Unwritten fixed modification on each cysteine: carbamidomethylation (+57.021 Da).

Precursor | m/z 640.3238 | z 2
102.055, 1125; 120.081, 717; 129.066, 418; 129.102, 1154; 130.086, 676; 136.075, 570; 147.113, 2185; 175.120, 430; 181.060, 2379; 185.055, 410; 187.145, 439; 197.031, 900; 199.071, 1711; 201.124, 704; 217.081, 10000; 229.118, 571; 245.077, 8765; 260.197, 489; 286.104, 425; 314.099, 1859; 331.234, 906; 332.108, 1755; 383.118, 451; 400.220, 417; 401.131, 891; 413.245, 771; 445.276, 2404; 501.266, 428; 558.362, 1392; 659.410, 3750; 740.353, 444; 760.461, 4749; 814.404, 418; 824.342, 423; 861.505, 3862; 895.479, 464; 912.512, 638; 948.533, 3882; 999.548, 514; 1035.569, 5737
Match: DESSTTTLNAIK
P(correct): 99%
Lower-ranked matches: -
Elemental formula: C52H90N14O23 | Precursor error: +2.1 ppm | Backbone bonds with an ion: 10 of 11 | From protein: Ketoreductase domain-containing protein (SMACR_06813, A0A8S8ZPS9) | Position in protein: 50-61 | Species: Sordaria macrospora | Precursor neutral mass: 1278.633 Da | Order not fixed by the main ion series: D1-E2
Fragment ions: imm. E (102.055) | y1-H2O (129.102) | y1-NH3 (130.086) | y1 (147.113) | a2 (217.081) | b2 (245.077) | y2 (260.197) | b3-H2O (314.099) | y3 (331.234) | b3 (332.108) | int TLNA (400.220) | b4-H2O (401.131) | y4 (445.276) | y5 (558.362) | y6 (659.410) | y7 (760.461) | y8 (861.505) | y9 (948.533) | y10 (1035.569)

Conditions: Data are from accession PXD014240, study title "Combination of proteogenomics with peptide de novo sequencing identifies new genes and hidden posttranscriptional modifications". The specimen is from Sordaria macrospora. Sample details: strain: R19027 (wild type); genotype: wild type; genome: PRJNA391581; material: mycelium; time: 7 days; medium: BMM liquid medium; method: trypsin digestion, pH 8. Proteolysis was carried out with trypsin.